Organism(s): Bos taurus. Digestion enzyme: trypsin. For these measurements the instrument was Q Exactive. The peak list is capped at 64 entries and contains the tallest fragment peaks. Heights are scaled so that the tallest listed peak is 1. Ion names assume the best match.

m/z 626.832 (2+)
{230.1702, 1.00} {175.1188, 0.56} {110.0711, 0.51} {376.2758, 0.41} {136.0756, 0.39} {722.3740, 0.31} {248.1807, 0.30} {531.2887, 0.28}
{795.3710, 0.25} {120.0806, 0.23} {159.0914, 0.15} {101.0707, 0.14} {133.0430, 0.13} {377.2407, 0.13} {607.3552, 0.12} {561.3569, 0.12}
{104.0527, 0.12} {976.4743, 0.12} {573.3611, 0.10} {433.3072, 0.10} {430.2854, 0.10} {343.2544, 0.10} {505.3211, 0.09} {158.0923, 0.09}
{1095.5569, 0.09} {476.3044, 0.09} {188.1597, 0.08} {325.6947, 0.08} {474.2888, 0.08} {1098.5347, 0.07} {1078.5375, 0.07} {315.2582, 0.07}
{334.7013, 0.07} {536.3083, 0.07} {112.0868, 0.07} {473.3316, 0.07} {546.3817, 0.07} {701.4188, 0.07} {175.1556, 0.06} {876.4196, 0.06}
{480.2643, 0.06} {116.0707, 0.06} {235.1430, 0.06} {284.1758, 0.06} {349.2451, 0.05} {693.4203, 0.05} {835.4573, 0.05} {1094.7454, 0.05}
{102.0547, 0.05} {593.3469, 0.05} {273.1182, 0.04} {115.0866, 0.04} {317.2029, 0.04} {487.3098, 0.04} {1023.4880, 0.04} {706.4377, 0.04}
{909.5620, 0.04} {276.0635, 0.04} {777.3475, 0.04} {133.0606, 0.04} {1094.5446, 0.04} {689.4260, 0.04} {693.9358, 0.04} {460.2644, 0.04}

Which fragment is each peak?
101.0707 -> Imm-Q | 104.0527 -> Imm-M | 112.0868 -> Imm-R-NH3 | 120.0806 -> Imm-F | 158.0923 -> y1-NH3 | 175.1188 -> y1 | 230.1702 -> tag ion | 273.1182 -> y2-NH3 | 349.2451 -> a1 | 377.2407 -> b1 | 476.3044 -> b2 | 531.2887 -> y4 | 607.3552 -> b3 | 722.3740 -> b4 | 777.3475 -> y6 | 835.4573 -> b5 | 876.4196 -> y7 | 1078.5375 -> b7

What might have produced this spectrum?
[+229.1629]-FVMDIQDR (0.99)

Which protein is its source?
Inter-alpha-trypsin inhibitor heavy chain H3 (ITIH3, P56652), residues 350 to 357.

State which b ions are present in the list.
b1, b2, b3, b4, b5 and b7.

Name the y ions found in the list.
y1, y4, y6 and y7.